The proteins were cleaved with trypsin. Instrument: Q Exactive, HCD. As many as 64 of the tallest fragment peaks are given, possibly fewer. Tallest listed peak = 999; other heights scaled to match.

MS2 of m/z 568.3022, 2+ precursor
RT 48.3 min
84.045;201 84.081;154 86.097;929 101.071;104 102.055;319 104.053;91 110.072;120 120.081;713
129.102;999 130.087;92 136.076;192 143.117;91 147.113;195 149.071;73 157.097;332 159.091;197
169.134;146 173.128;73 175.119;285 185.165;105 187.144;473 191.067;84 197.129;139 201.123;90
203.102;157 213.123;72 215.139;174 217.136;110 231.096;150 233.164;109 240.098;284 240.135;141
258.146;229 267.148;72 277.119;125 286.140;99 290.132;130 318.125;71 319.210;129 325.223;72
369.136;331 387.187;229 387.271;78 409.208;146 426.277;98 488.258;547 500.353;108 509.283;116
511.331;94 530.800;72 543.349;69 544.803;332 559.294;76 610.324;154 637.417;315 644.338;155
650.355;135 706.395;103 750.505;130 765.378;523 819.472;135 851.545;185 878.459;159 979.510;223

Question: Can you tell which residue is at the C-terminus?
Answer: Lysine (K)

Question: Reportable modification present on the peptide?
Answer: No, nothing to report.

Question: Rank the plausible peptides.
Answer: GVTIDLQFDK [0.99]

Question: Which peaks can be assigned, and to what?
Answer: imm(Q-NH3) at 84.045, imm(K-NH3) at 84.081, imm(L/I) at 86.097, imm(Q) at 101.071, imm(F) at 120.081, a2 at 129.102, y1-NH3 at 130.087, y1 at 147.113, b2 at 157.097, b3-H2O at 240.135, b3 at 258.146, y3 at 409.208, precursor-H2O++ at 559.294, y5 at 650.355, y6 at 765.378, y7 at 878.459, y8 at 979.510
Another precursor seems to contribute: DGLTIHLVIR (2+), giving y1 at 175.119, b3 at 286.140, b4 at 387.187, y3 at 387.271, y4 at 500.353, y5 at 637.417, y7 at 851.545